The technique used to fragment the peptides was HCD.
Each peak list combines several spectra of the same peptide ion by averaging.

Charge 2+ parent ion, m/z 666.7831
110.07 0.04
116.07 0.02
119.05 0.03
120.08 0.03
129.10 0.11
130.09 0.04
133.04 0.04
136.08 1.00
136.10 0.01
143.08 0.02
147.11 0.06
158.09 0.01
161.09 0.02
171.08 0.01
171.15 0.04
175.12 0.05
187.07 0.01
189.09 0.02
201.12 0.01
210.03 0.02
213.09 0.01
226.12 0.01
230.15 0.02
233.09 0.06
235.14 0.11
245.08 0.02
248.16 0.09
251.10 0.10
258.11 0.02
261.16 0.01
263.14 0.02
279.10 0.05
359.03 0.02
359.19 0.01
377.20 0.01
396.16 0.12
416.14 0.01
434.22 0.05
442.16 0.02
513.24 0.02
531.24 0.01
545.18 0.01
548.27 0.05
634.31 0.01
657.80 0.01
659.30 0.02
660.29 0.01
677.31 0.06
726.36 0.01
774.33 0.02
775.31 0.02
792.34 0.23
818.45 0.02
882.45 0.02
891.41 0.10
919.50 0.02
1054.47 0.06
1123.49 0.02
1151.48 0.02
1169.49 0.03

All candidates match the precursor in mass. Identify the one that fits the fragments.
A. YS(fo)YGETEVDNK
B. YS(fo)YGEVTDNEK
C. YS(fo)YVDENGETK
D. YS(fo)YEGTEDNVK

It is C, YS(fo)YVDENGETK. b and y ion matches: 7 for A, 6 for B, 12 for C and 6 for D.

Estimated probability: 0.85
Alternative assignments: (fo)-YSYVDENGETK [0.10]
Ion assignments (first sequence):
mz,ion
129.10,y1-H2O
130.09,y1-NH3
136.08,immonium Y
147.11,y1
187.07,int GE
230.15,y2-H2O
235.14,int YV-CO
245.08,int DE
248.16,y2
251.10,a2
263.14,int YV
279.10,b2
359.19,y3-H2O
377.20,y3
416.14,int DENG
434.22,y4
442.16,b3
531.24,y5-NH3
548.27,y5
659.30,y6-H2O
660.29,y6-NH3
677.31,y6
774.33,y7-H2O
775.31,y7-NH3
792.34,y7
891.41,y8
1054.47,y9
1151.48,y10-H2O
1169.49,y10